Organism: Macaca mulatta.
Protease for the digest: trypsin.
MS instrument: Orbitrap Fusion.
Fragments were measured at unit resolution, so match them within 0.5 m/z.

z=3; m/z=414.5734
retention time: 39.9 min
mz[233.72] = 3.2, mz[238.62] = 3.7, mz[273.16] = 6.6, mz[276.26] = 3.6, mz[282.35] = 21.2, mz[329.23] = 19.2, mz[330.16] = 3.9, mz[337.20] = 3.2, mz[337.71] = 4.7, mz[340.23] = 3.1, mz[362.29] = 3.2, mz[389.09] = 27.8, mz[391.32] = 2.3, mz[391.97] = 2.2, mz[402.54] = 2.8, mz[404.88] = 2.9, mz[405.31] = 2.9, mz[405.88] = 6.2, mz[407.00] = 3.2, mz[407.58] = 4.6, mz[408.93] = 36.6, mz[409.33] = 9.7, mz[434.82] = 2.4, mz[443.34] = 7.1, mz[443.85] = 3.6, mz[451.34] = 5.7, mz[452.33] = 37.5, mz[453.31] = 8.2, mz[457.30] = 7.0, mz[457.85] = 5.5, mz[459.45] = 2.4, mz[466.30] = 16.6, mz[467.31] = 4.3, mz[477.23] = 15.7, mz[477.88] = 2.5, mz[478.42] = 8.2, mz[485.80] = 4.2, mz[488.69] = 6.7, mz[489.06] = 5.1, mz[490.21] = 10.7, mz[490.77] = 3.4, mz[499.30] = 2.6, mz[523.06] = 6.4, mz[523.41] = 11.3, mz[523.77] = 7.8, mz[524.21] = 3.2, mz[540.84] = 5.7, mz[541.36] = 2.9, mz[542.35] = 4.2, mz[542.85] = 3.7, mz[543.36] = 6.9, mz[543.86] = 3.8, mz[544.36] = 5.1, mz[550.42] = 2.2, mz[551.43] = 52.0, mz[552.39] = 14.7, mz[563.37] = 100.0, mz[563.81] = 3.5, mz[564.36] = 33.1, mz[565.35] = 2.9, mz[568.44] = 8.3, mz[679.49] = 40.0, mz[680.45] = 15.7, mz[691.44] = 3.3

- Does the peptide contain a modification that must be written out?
  Yes, a TMTpro tag on the N-terminus.

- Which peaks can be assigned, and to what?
  329.23 y3 +GPR
466.30 y4 +H
563.37 y5 +P
282.35 y5++
691.44 y6 +Q
452.33 b1 +(+304.21)-F
551.43 b2 +V
679.49 b3 +Q
389.09 b4++ +P
523.41 a2
408.93 precursor-H2O+++
453.31 b1 13C
467.31 y4 13C
552.39 b2 13C
680.45 b3 13C

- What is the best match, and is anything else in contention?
  (+304.21)-FVQPHGPR
How sure: 0.99

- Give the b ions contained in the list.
  b1, b2, b3 and b4.